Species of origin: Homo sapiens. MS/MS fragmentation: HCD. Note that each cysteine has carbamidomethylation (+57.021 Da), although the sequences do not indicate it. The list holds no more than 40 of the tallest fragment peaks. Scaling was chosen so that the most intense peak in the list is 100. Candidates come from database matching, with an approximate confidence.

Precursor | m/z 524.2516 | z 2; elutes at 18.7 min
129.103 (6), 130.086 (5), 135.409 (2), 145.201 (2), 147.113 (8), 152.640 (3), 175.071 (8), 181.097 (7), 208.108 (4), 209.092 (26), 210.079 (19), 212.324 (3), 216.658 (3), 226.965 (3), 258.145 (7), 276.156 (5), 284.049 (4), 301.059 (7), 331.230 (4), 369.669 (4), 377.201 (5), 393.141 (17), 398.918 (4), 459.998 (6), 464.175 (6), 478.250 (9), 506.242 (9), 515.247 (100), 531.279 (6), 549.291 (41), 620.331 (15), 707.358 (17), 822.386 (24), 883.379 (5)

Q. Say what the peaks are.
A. 147.113 [y1] | 276.156 [y2] | 377.201 [y3] | 478.250 [y4] | 549.291 [y5] | 620.331 [y6] | 707.358 [y7] | 822.386 [y8] | 129.103 [y1-H2O] | 130.086 [y1-NH3] | 258.145 [y2-H2O] | 531.279 [y5-H2O] | 208.108 [b2-H2O] | 209.092 [b2-NH3] | 883.379 [b9-H2O] | 515.247 [precursor-H2O²⁺]

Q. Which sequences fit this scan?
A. QPDSAATTEK
Estimated confidence: near certain

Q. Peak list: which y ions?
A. y1, y2, y3, y4, y5, y6, y7 and y8.

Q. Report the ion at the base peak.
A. The peak at m/z 515.247 belongs to precursor-H2O²⁺, i.e. the whole peptide after loss of water.

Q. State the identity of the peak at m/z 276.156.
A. m/z 276.156 is identified as y2, representing the last 2 residues (EK), charge 1+.

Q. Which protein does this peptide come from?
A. Partner of Y14 and mago (PYM1, Q9BRP8), residues 141 to 150.